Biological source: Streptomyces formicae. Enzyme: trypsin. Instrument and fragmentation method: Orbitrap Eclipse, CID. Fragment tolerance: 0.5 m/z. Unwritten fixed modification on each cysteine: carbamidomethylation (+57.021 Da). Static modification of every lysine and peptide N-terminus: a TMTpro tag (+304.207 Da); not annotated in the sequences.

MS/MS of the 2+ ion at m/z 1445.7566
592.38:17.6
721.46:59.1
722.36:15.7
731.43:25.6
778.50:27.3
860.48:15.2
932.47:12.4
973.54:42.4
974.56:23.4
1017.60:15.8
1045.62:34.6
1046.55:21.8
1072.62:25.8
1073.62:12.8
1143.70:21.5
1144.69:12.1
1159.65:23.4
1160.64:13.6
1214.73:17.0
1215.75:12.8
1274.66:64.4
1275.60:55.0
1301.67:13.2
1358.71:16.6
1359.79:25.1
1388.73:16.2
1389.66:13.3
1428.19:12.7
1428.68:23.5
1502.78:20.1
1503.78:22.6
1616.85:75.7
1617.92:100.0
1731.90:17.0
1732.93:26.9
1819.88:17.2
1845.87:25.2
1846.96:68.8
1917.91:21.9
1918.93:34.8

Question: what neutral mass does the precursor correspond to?
With 1.00728 as the proton mass, (m/z − 1.00728) × 2 = 2889.499 Da.

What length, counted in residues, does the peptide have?
Length: 27 residues.

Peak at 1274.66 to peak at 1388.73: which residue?
Gap: 114.07 | Match: asparagine (N) | Residue mass: 114.04

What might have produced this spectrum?
SVTEGPGINDNGSGSAAVLETALTVAR
Assignment confidence: near certain
Alternative assignments: none in contention

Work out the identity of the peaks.
1616.85: y17
1274.66: b10
721.46: b4
1275.60: b10+i
973.54: y9
1045.62: b8
778.50: b5
1072.62: y10
731.43: y7
1845.87: y19
1428.68: b12-NH3
1159.65: b9
974.56: y9+i
1503.78: y16+i
1917.91: b18
1046.55: b8+i
1143.70: y11
1502.78: y16
592.38: b3
1214.73: y12
1731.90: y18
1358.71: y14
1388.73: b11
1017.60: a8
722.36: b4+i
860.48: y8
1160.64: b9+i
1389.66: b11+i
1301.67: y13
1215.75: y12+i
1073.62: y10+i
932.47: b7
1144.69: y11+i

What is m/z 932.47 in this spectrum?
The m/z 932.47 peak is b7, meaning the first 7 residues (SVTEGPG), charge 1+.

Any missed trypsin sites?
The peptide contains none.

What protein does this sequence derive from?
Aminopeptidase Y (Arg, Lys, Leu preference) (KY5_4733c, A0A291QDH2), residues 132 to 158.

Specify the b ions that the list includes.
b3, b4, b5, b7, b8, b9, b10, b11 and b18.